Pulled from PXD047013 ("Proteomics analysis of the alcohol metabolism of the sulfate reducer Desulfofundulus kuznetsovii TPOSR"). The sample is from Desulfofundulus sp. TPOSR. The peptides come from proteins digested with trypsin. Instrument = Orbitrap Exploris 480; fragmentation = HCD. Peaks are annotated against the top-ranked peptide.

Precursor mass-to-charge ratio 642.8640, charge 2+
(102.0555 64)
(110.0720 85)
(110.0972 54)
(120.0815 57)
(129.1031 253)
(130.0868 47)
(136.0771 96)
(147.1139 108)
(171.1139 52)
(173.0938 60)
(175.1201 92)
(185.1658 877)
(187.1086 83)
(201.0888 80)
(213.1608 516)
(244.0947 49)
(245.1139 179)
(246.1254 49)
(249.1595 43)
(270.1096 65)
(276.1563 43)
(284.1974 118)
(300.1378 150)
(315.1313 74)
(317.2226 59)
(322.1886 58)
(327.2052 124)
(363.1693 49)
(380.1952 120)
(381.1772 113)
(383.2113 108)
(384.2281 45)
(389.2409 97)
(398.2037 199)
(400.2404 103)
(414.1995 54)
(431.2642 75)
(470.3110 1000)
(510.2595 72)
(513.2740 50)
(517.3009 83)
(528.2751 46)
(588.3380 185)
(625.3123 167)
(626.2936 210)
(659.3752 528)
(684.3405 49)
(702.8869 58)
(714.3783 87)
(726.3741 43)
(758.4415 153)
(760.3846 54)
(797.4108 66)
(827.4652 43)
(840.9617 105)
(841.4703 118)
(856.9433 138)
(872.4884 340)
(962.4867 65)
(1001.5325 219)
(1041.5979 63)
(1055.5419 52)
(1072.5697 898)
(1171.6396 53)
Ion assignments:
y1 +K: 147.1139
y2 +E: 276.1563
y3 +I: 389.2409
y4 +Q: 517.3009
y5 +A: 588.3380
y6 +A: 659.3752
y7 +V: 758.4415
y8 +N: 872.4884
y9 +E: 1001.5325
y10 +A: 1072.5697
y11 +V: 1171.6396
b2 +LV: 213.1608
b3 +A: 284.1974
y1-H2O: 129.1031
y1-NH3: 130.0868
y10-NH3: 1055.5419
y10-NH3^2: 528.2751
b5-NH3: 510.2595
a2: 185.1658
internal VA: 171.1139
internal AE-CO: 173.0938
internal AE: 201.0888
internal EN: 244.0947
internal AEN: 315.1313
internal AAQI: 384.2281
internal VAEN: 414.1995
E immonium: 102.0555
Peptide call: LVAENVAAQIEK (confidence 99%)
Mods: none
Calculated monoisotopic mass: 1283.7085 Da
Error: +3.8 ppm
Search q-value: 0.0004
Peptide ends: one end was not made by the enzyme
Residues the ladder does not order: none